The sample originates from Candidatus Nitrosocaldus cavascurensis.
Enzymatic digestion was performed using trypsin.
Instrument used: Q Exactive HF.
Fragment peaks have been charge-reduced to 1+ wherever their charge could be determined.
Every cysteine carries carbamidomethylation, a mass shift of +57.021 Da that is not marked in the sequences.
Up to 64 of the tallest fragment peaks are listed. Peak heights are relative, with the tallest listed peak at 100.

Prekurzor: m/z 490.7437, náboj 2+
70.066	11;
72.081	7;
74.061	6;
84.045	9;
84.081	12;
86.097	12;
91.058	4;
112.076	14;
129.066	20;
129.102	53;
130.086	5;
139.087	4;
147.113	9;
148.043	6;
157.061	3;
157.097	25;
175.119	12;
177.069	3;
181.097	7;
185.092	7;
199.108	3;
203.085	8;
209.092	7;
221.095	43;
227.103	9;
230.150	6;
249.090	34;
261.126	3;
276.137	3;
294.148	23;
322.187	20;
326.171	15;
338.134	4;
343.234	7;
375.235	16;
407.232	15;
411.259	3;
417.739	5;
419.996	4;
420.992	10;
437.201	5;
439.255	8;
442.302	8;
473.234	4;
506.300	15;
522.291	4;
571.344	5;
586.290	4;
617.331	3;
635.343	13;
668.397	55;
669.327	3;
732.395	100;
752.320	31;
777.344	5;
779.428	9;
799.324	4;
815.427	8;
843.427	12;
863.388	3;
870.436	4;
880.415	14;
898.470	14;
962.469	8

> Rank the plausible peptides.
M[Oxidation]TPEVIM[Oxidation]K
Confidence: near certain

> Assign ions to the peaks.
mz,ion
732.395,y6
668.397,y6-CH4SO
129.102,y1-H2O
221.095,a2
249.090,b2
294.148,y2
407.232,y3
326.171,internal-PEV
506.300,y4
635.343,y5
84.081,imm. K-NH3
86.097,imm. L/I
70.066,imm. P
147.113,y1
84.045,imm. E-H2O
815.427,y7-H2O
439.255,internal-PEVI
442.302,y4-CH4SO
72.081,imm. V
343.234,y3-CH4SO
185.092,b2-CH4SO
74.061,imm. T
230.150,y2-CH4SO
571.344,y5-CH4SO
130.086,y1-NH3
586.290,internal-PEVIM[Oxidation]
669.327,b6-H2O
617.331,y5-H2O
276.137,y2-H2O

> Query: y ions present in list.
y1, y2, y3, y4, y5 and y6.

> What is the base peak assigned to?
The signal at m/z 732.395 corresponds to y6, namely the last 6 residues (PEVIMK), charge 1+.